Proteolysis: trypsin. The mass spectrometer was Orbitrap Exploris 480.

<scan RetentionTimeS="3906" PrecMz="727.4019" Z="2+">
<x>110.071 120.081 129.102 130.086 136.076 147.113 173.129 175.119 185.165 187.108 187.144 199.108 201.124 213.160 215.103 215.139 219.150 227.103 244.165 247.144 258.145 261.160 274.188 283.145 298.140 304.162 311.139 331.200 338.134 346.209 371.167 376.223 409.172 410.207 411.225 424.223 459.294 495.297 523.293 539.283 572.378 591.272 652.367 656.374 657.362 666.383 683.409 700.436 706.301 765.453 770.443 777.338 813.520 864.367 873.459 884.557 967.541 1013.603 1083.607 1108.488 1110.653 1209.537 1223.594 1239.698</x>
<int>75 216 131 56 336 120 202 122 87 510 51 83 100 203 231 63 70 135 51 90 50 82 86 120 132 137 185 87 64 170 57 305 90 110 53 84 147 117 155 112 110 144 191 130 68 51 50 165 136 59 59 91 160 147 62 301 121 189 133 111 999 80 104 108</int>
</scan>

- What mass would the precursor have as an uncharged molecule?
  1452.789 Da, found by subtracting 1.00728 from the m/z and multiplying the difference by 2.

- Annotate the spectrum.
  147.113 y1, 346.209 y3, 459.294 y4, 572.378 y5, 700.436 y6, 813.520 y7, 884.557 y8, 1013.603 y9, 1110.653 y10, 1239.698 y11, 215.103 b2, 129.102 y1-H2O, 130.086 y1-NH3, 258.145 y2-NH3, 683.409 y6-NH3, 187.108 a2, 298.140 internal PEA, 411.225 internal PEAL, 539.283 internal PEALQ, 652.367 internal PEALQI

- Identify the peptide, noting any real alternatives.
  {"DVEPEALQIIAQK": "high"}

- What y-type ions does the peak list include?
  y1, y3, y4, y5, y6, y7, y8, y9, y10 and y11.

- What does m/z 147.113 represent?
  At m/z 147.113 the ion is y1, which denotes the last residue (K), charge 1+.

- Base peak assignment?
  Ion y10 is the peak at m/z 1110.653: the last 10 residues (PEALQIIAQK), charge 1+.

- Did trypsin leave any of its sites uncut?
  None.